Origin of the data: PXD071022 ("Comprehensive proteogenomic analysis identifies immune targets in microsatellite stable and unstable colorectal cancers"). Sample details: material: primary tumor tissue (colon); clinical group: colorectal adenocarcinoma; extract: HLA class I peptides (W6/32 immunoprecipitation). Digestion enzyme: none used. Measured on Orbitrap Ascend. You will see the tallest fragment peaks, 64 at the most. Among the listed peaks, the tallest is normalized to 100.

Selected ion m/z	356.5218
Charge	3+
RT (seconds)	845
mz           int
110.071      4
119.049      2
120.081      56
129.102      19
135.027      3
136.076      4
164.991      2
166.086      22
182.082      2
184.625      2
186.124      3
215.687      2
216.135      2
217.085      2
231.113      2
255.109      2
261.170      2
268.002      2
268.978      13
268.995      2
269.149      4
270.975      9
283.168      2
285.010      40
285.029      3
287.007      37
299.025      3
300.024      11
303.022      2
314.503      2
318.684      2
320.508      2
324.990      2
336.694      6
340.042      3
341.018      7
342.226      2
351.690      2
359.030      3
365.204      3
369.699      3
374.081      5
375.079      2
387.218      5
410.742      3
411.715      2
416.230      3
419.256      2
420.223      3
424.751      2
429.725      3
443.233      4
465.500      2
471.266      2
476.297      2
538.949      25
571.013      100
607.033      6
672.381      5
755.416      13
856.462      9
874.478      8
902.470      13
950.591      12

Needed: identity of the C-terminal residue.
F (phenylalanine).

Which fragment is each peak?
120.08 (immonium F); 166.09 (y1); 186.12 (b2); 336.69 (b6^2); 342.23 (b3); 387.22 (b7^2); 672.38 (b6); 755.42 (b7-H2O); 874.48 (a8); 902.47 (b8)

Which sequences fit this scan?
GKRKSDTEF
Certainty: confident, 99%
Alternatives: -

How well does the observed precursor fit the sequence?
The theoretical m/z is 356.5209, which gives an error of +2.7 ppm.